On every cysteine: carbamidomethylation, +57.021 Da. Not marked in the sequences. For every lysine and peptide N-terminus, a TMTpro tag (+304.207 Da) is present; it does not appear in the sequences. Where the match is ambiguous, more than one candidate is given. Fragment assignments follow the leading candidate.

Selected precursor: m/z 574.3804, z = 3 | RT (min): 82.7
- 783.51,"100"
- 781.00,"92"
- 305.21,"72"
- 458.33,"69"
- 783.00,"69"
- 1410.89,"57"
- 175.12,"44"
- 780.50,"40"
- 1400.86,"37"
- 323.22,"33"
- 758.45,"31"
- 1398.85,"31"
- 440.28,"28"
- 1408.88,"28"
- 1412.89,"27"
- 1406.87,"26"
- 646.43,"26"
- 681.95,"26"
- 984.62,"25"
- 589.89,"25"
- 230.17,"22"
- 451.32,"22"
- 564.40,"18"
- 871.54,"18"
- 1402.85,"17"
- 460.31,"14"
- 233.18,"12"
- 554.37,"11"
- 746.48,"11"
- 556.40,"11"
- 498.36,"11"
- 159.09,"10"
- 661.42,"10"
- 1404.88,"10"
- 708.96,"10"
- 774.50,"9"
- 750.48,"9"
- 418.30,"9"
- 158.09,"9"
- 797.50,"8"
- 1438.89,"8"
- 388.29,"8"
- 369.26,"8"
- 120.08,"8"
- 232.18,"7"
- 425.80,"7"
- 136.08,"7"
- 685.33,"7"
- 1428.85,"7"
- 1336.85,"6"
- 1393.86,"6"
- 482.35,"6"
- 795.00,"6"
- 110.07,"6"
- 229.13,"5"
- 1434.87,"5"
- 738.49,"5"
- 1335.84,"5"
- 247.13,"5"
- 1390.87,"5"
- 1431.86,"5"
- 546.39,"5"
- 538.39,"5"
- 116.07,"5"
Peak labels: y1 (175.12), y8 (758.45), y9 (871.54), y10 (984.62), b1^2 (369.26), b2^2 (425.80), b3^2 (482.35), b5^2 (554.37), b6^2 (589.89), b7^2 (646.43), b8^2 (681.95), b9^2 (738.49), y1-NH3 (158.09), y2-NH3 (229.13), cleaved tag (305.21)
Possible sequences:
1) KLLGSALALAR: 99%
Molecular formula: C66[13C]14H143N17[15N]4O19
Monoisotopic mass: 1720.1220 Da
Precursor mass error: -1.5 ppm
Share of listed intensity explained: 25%
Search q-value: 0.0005
Taxon: Homo sapiens
Neutral mass: 1720.119 Da

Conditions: The sample analysed here came from Homo sapiens. Protease used: trypsin. The instrument was Orbitrap Exploris 480, and the fragmentation method was HCD.